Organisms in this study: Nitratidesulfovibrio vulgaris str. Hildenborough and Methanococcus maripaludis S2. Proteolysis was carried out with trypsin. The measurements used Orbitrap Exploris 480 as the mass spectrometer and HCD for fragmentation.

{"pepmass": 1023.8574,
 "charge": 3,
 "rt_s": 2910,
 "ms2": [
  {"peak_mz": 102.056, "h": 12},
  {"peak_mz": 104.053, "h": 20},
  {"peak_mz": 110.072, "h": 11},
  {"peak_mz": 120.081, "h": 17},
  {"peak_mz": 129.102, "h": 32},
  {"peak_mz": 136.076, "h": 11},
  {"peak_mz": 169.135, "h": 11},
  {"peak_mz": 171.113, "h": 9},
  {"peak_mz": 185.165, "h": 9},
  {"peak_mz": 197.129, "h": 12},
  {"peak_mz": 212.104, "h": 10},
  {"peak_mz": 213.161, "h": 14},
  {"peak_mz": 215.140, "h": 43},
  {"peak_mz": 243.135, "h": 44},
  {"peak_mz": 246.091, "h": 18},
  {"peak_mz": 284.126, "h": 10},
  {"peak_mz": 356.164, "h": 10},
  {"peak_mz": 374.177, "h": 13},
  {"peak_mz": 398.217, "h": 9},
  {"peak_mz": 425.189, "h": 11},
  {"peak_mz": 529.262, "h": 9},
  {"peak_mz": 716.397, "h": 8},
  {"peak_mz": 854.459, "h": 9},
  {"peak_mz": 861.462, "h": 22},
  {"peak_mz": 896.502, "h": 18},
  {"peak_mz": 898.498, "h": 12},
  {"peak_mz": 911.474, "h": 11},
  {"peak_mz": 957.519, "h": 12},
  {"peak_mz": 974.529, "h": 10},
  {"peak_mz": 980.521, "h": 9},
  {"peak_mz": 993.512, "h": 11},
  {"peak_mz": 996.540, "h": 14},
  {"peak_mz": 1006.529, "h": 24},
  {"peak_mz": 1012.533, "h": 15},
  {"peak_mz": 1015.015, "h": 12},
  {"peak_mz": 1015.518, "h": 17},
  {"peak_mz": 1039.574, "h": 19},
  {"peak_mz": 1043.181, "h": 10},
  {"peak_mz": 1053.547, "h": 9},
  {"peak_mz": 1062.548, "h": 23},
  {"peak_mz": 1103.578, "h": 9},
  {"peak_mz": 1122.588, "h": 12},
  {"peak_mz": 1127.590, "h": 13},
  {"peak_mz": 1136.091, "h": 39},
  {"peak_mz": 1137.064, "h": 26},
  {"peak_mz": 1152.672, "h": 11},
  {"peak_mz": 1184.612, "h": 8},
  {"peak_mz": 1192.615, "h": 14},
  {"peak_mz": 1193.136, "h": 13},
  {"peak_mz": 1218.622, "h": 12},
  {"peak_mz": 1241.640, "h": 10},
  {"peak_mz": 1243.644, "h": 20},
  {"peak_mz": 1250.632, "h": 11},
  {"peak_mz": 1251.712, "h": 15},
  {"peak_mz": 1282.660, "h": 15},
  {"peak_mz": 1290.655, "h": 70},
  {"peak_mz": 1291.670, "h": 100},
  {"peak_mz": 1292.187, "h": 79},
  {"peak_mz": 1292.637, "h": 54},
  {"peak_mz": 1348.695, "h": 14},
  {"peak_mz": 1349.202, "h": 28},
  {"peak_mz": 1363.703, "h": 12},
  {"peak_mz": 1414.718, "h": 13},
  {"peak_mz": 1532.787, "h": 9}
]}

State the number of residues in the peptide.
26 amino acid residues.

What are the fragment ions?
- 1291.67: y22(2+)
- 243.14: b2
- 215.14: a2
- 1136.09: y19(2+)
- 129.10: y1-H2O
- 1349.20: y23(2+) iso1
- 1062.55: y18(2+)
- 104.05: imm. M
- 120.08: imm. F
- 1282.66: y22-H2O(2+)
- 1348.70: y23(2+)
- 1192.62: y20(2+)
- 374.18: b3
- 102.06: a1
- 1363.70: y11
- 110.07: imm. H
- 1250.63: y10
- 356.16: b3-H2O
- 974.53: y8
- 1103.58: y9
- 854.46: y14(2+)
- 398.22: y3
- 1053.55: y18-H2O(2+)
- 529.26: y4

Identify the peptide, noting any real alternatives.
{"ELMNPTIFTIDSEKSLFEAFKVMNHK": "confident"}